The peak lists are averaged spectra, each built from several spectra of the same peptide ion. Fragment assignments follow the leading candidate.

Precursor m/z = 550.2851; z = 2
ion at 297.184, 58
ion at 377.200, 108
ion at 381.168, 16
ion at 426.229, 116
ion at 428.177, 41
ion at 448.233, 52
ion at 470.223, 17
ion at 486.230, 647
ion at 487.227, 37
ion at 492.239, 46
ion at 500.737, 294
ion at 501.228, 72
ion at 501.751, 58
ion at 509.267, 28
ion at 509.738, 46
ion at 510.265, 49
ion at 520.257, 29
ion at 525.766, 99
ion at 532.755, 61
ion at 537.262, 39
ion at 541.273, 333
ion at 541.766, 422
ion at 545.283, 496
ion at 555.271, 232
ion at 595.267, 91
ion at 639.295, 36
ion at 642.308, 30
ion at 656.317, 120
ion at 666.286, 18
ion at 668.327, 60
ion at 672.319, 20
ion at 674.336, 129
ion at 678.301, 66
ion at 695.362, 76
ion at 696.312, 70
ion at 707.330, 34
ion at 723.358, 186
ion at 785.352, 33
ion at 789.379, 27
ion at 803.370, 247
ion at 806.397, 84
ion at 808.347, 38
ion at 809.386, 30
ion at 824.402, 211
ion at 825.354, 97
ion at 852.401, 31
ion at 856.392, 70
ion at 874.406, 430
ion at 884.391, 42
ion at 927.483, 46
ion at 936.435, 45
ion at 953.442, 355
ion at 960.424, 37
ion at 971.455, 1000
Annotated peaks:
377.200  y3
448.233  y4
545.283  y5
674.336  y6
803.370  y7
874.406  y8
971.455  y9
486.230  y9^2
297.184  b3
426.229  b4
555.271  b5
723.358  b7
824.402  b8
953.442  b9
656.317  y6-18
785.352  y7-18
856.392  y8-18
537.262  b5-18
806.397  b8-18
936.435  b9-17
695.362  a7
541.273  p-18^2
541.766  p-17^2
595.267  int. PAEEPA
Possible sequences:
* KPAEEPATEK	firm, 99%
Modified residues: none | Formula: C47H78N12O18 | Calculated monoisotopic mass: 1098.5557 Da | Explained intensity: 78% | Cleavages seen: 9 of 9 | Order not shown by the fragments: none

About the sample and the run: The sample was prepared from Zea mays. Fragmentation technique: CID.